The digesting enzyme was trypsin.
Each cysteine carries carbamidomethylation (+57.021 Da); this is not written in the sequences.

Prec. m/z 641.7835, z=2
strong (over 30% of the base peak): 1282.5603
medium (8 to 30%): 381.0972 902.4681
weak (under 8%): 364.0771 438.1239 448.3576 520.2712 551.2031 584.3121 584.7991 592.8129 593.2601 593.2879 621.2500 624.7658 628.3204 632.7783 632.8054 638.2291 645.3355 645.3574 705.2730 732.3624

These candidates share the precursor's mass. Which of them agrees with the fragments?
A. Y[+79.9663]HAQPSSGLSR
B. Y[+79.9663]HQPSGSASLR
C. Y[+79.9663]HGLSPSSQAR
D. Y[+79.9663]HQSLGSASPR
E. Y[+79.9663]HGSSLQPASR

C, sequence Y[+79.9663]HGLSPSSQAR. Matches among the b and y ions: 3 for A, 3 for B, 8 for C, 3 for D and 4 for E.

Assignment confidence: 99%
Marked peaks:
| m/z | ion |
|---|---|
| 1282.5603 | p |
| 902.4681 | y_9 |
| 381.0972 | b_2 |
| 632.7783 | p-H2O^2 |
| 732.3624 | y_7 |
| 645.3355 | y_6 |
| 638.2291 | b_5 |
| 520.2712 | y_10^2 |
| 438.1239 | b_3 |
| 551.2031 | b_4 |